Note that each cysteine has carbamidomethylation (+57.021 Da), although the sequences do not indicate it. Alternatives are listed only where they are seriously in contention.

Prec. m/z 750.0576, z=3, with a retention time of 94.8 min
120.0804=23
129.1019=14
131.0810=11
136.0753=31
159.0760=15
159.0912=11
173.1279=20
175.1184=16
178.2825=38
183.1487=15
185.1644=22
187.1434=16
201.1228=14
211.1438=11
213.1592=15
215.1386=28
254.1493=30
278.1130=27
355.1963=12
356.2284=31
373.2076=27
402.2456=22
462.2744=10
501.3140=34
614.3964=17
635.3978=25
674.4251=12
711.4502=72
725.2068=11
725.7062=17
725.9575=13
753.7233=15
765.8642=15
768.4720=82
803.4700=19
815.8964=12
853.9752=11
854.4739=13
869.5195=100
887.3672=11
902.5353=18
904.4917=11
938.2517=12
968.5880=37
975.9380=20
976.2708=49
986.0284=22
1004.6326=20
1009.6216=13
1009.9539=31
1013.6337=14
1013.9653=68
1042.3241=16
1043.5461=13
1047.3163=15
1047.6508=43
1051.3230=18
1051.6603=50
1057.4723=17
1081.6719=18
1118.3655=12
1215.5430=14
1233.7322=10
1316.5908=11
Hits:
#1 YNYTSEEKFALVEVIAMIK, 90%
Modified residues: none
Formula: C104H162N22O31S
Theoretical neutral mass: 2247.1497 Da
Error: +0.6 ppm
Share of listed intensity explained: 16%
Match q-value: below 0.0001
From protein: Cytoplasmic FMR1-interacting protein 1 (CYFIP1, Q7L576)
Location: 441-459
Taxon: Homo sapiens
Precursor neutral mass: 2247.151 Da
Matched peaks: 120.08: F immonium | 129.10: y1-H2O | 136.08: Y immonium | 278.11: b2 | 462.27: y4 | 674.43: y6 | 803.47: y7 | 853.98: y15 2+ | 854.47: y15 2+ M+1 | 902.54: y8 | 904.49: y16 2+ | 986.03: y17 2+ | 1215.54: b10-H2O | 1233.73: y11

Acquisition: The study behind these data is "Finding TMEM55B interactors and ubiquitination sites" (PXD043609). Sample source (organism): Homo sapiens. Conditions of this sample: strain: U2OS; material: cells; genotype: overexpression of TMEM55B-GFP; extract: GFP immunoprecipitation, gel bands. Protein digestion was performed with trypsin. Instrument used: Orbitrap Fusion Lumos. Fragmentation used: HCD.